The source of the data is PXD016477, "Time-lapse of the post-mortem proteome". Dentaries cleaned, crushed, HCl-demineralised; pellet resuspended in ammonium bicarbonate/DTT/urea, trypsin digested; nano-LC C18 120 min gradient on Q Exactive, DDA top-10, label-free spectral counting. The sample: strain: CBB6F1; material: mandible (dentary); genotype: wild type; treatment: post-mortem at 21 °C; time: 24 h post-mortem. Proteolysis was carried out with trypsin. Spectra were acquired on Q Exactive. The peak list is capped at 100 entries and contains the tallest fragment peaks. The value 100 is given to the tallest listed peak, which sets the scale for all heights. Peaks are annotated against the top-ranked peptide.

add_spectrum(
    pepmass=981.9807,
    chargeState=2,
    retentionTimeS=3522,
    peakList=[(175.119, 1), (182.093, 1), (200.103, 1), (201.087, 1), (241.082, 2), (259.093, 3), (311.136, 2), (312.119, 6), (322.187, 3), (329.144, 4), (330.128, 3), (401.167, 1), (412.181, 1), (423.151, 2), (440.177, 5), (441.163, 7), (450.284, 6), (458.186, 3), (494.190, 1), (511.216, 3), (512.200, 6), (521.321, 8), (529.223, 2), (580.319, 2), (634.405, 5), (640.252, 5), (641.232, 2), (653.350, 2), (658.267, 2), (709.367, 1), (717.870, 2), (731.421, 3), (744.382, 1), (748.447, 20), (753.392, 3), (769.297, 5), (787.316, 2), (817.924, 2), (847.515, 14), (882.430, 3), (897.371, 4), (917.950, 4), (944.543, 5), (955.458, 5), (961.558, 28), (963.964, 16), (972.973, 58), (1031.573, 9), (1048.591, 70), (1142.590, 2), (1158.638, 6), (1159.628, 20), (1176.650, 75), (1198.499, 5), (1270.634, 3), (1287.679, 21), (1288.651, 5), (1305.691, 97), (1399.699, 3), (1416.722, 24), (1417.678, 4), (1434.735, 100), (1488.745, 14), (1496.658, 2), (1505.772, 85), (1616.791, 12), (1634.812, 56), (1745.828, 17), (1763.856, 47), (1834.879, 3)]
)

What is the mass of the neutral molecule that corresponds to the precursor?
Multiplying (m/z − 1.00728) by 2 gives a neutral mass of 1961.947 Da.

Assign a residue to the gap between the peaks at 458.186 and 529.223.
The residue matching the gap of 71.037 is alanine (A), residue mass 71.037.

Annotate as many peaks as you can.
175.119	y1
322.187	y2
450.284	y3
521.321	y4
634.405	y5
748.447	y6
847.515	y7
961.558	y8
1048.591	y9
1176.650	y10
1305.691	y11
653.350	y11^2+
1434.735	y12
717.870	y12^2+
1505.772	y13
753.392	y13^2+
1634.812	y14
1763.856	y15
882.430	y15^2+
1834.879	y16
917.950	y16^2+
200.103	b2
329.144	b3
458.186	b4
529.223	b5
658.267	b6
787.316	b7
731.421	y6-NH3
1031.573	y9-NH3
1158.638	y10-H2O
1159.628	y10-NH3
580.319	y10-NH3^2+
1287.679	y11-H2O
1416.722	y12-H2O
1488.745	y13-NH3
744.382	y13-H2O^2+
1616.791	y14-H2O
182.093	b2-H2O
311.136	b3-H2O
312.119	b3-NH3
440.177	b4-H2O
441.163	b4-NH3
511.216	b5-H2O
512.200	b5-NH3
640.252	b6-H2O
769.297	b7-H2O
1496.658	b14-NH3
972.973	p-H2O^2+
201.087	internal AE
241.082	internal EE-H2O
259.093	internal EE
330.128	internal AEE
401.167	internal AEEA

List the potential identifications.
QAEEAEEQSNVNLAKFR
Estimated confidence: 0.99

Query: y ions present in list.
y1, y2, y3, y4, y5, y6, y7, y8, y9, y10, y11, y12, y13, y14, y15 and y16.